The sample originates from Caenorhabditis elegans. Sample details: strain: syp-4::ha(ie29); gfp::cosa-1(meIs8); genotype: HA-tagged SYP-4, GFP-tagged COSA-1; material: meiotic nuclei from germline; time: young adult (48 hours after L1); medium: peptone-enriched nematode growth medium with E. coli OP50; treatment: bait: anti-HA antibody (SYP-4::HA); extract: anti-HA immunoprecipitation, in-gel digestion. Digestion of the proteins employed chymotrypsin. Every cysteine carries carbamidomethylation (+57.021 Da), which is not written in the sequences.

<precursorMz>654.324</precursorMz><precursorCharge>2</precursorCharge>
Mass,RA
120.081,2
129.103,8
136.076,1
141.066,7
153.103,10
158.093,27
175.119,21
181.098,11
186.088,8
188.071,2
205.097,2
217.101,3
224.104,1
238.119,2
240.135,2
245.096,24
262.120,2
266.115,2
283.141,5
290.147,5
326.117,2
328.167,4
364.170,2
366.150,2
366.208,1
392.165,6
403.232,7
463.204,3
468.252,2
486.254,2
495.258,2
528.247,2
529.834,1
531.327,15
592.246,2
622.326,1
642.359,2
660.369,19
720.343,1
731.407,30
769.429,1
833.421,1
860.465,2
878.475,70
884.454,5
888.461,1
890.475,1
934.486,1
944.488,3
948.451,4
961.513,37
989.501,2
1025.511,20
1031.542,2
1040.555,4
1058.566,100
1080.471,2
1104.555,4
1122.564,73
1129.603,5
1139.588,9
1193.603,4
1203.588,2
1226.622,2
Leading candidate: NAPM[Oxidation]FAEKIDR
Match confidence: 0.99
Modifications: oxidation on M4
Elemental formula: C56H90N16O18S
Matched intensity: 83%
Backbone bonds with an ion: 10 of 10
Organism: Caenorhabditis elegans
Measured neutral mass: 1306.633 Da
Peptide ends: one end was not made by the enzyme
Order taken from the database: none
Fragment annotation:
- 120.08: imm. F
- 158.09: a2
- 175.12: y1
- 186.09: b2
- 217.10: internal-PM[Oxidation]-CO
- 245.10: internal-PM[Oxidation]
- 266.12: b3-NH3
- 283.14: b3
- 290.15: y2
- 366.15: internal-M[Oxidation]FA
- 366.21: y6++
- 392.17: internal-PM[Oxidation]F
- 403.23: y3
- 463.20: internal-APM[Oxidation]F
- 486.25: internal-EKID
- 531.33: y4
- 592.25: internal-PM[Oxidation]FAE
- 622.33: precursor-CH4SO++
- 642.36: y5-H2O
- 660.37: y5
- 720.34: internal-PM[Oxidation]FAEK
- 731.41: y6
- 860.47: y7-H2O
- 878.48: y7
- 961.51: y8-CH4SO
- 1025.51: y8
- 1058.57: y9-CH4SO
- 1104.56: y9-H2O
- 1122.56: y9
- 1129.60: y10-CH4SO
- 1193.60: y10